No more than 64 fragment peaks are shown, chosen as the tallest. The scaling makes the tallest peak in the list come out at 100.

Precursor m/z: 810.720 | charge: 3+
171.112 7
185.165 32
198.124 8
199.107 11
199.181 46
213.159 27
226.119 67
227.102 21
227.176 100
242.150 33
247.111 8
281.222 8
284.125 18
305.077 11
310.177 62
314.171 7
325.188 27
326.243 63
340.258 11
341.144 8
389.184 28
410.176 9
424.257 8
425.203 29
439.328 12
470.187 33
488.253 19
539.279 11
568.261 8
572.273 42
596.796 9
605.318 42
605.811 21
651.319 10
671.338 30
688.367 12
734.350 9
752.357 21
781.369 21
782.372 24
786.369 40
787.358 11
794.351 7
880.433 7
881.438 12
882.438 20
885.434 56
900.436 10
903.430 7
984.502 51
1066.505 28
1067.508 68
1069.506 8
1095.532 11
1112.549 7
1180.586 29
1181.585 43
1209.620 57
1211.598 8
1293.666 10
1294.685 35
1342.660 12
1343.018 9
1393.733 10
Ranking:
#1 LQM(+15.99)VYTPEGGEPQVVDVFDYK - 0.99
Modifications: oxidation on M3; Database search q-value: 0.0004; Source protein: Isocitrate dehydrogenase [NADP] (SMACR_06282, A0A8S8ZWI8); Position in protein: 204-224; Protein's organism: Sordaria macrospora; Observed mass: 2429.138 Da; Order not shown by the fragments: L1-Q2, P7-E11, Y20-K21
Fragment assignments:
310.177 y2
425.203 y3
572.273 y4
671.338 y5
786.369 y6
885.434 y7
984.502 y8
1112.549 y9
1209.620 y10
605.318 y10^2
242.150 b2
389.184 b3
488.253 b4
651.319 b5
752.357 b6
1095.532 y9-NH3
596.796 y10-NH3^2
782.372 y14-H2O^2
325.188 b3-CH4SO
424.257 b4-CH4SO
688.367 b6-CH4SO
734.350 b6-H2O
284.125 internal-PEG
314.171 internal-VVD
341.144 internal-PEGG
410.176 internal-M(+15.99)VY
470.187 internal-PEGGE
539.279 internal-PQVVD

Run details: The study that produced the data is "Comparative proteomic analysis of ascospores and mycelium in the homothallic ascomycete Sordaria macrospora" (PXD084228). This one is from Sordaria macrospora. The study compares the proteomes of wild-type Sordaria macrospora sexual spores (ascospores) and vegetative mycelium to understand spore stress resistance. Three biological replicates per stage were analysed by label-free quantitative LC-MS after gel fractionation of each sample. Recorded for this sample: genotype: wild type; medium: SWG medium. Proteins were digested with trypsin. Tandem mass spectra were obtained on Q Exactive HF by means of HCD fragmentation.